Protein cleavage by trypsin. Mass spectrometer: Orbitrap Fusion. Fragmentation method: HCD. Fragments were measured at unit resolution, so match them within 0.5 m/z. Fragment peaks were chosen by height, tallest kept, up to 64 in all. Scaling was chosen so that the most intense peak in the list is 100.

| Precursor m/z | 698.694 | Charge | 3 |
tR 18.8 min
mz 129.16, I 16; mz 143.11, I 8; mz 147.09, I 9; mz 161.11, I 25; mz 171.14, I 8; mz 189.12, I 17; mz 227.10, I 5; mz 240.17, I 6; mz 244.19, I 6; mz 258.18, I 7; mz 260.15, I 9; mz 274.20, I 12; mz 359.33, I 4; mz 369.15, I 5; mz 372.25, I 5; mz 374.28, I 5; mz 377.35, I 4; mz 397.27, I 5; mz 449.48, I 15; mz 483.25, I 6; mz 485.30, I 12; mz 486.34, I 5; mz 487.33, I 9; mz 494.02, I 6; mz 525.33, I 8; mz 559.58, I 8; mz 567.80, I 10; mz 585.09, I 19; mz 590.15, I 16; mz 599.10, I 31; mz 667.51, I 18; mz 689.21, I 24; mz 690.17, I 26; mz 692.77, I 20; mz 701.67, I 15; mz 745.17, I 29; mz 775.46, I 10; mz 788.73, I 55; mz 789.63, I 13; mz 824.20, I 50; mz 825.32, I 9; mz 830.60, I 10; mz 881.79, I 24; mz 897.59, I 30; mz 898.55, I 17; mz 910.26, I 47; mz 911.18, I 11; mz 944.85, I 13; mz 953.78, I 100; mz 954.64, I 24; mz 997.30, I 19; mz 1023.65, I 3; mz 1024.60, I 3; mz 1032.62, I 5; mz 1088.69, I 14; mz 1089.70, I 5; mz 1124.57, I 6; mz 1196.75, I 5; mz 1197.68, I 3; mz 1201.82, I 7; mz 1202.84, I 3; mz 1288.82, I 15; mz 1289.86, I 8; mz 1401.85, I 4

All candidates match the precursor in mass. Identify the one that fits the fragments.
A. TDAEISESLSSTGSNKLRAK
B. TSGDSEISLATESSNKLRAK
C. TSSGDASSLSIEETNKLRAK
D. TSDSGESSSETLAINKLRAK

TSSGDASSLSIEETNKLRAK, candidate C. Per candidate, the matched b and y ions number 5 for A, 11 for B, 18 for C and 8 for D.

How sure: confident, 99%
Ions assigned: 129.16: y1-H2O, 147.09: y1, 161.11: a2, 171.14: b2-H2O, 189.12: b2, 244.19: y4++, 258.18: b3-H2O, 260.15: b6++, 374.28: y3, 487.33: y4, 559.58: b12-H2O++, 701.67: y12++, 745.17: y13++, 788.73: y14++, 824.20: y15++, 830.60: y7, 881.79: y16++, 910.26: y17++, 944.85: y18-H2O++, 953.78: y18++, 997.30: y19++, 1088.69: y9, 1089.70: y9 13C, 1201.82: y10, 1202.84: y10 13C, 1288.82: y11, 1289.86: y11 13C, 1401.85: y12